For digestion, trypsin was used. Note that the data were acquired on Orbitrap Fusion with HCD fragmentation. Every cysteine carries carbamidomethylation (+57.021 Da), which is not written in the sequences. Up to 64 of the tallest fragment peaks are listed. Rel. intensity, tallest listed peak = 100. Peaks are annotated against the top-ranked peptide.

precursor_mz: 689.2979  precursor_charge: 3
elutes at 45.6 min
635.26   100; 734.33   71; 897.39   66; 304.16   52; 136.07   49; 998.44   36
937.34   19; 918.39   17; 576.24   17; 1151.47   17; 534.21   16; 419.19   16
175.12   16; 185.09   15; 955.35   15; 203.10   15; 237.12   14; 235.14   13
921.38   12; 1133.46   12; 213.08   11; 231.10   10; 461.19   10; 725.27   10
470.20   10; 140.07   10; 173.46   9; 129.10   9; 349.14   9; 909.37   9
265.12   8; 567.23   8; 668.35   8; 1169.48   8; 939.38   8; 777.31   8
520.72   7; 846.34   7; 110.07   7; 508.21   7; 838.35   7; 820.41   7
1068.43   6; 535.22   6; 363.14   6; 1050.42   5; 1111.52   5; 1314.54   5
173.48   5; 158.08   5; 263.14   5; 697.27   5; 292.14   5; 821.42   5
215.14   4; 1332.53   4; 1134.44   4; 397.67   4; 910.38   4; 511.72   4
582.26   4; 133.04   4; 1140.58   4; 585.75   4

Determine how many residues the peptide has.
The peptide has 18 residues.

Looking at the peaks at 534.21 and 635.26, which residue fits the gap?
They sit 101.05 apart, and that matches threonine (T) (residue mass 101.05).

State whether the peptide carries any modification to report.
No modifications to list.

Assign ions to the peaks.
175.12 y1, 304.16 y2, 419.19 y3, 534.21 y4, 635.26 y5, 734.33 y6, 897.39 y7, 998.44 y8, 1111.52 y9, 918.39 y16 2+, 231.10 b2, 955.35 b9, 1068.43 b10, 1169.48 b11, 1332.53 b12, 213.08 b2-H2O, 777.31 b8-H2O, 937.34 b9-H2O, 1050.42 b10-H2O, 1151.47 b11-H2O, 576.24 b11-H2O 2+, 1314.54 b12-H2O, 203.10 a2, 215.14 internal-LT, 235.14 internal-YV-CO, 237.12 internal-TY-CO, 263.14 internal-YV, 265.12 internal-TY, 292.14 internal-PGH, 508.21 internal-PGHTD, 110.07 immonium H, 133.04 immonium C(cam), 136.07 immonium Y

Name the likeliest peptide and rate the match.
  ETPGHTDGCLTYVTDDER (prob. 0.99)

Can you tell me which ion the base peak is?
Peak m/z 635.26 -> y5: the last 5 residues (TDDER), charge 1+.

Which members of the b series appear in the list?
b2, b9, b10, b11 and b12.

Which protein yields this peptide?
Persulfide dioxygenase ETHE1, mitochondrial (H4Q32_017104, A0ABQ8LWS8), residues 163 to 180 (other genes whose proteins hold it: 1).

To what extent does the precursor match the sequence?
The theoretical m/z is 689.2971, which gives an error of +1.2 ppm.